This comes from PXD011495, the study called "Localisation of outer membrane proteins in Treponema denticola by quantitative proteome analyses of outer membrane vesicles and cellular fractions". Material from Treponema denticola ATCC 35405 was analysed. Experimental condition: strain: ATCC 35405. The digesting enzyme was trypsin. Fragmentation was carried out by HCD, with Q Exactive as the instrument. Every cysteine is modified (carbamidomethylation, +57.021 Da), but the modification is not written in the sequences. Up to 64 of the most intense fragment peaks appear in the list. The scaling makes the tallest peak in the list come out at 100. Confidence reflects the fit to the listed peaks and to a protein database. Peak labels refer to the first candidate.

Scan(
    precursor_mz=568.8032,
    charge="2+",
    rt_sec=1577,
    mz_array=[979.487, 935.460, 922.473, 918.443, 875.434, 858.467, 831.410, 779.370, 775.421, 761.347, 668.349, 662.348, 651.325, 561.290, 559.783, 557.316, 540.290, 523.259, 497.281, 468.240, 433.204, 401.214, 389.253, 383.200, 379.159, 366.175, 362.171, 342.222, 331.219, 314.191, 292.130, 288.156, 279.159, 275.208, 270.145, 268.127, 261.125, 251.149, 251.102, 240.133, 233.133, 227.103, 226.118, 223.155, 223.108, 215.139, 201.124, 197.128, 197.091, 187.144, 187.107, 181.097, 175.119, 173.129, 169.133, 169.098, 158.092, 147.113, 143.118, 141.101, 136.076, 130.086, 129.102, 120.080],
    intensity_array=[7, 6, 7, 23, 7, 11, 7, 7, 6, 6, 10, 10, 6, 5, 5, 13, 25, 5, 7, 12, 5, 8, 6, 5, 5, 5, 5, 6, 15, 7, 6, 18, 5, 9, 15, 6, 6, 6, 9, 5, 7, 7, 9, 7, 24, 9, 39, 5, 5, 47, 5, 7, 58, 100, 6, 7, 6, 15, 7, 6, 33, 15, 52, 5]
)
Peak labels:
y1 +K	147.11
y2 +K	275.21
y3 +N	389.25
y5 +GD	561.29
y6 +T	662.35
y7 +L	775.42
y8 +M[+15.9949]	922.47
b2 +TI	215.14
b3 +M[+15.9949]	362.17
y1-H2O	129.10
y1-NH3	130.09
y8-CH4SO	858.47
b2-H2O	197.13
a2	187.14
Call: TIM[+15.9949]LTGDNKK (95%)
Chemical formula: C47H85N13O17S | Monoisotopic mass: 1135.5907 Da | Explained intensity: 25% | Neutral mass: 1135.592 Da | Order not shown by the fragments: T1-I2, G6-D7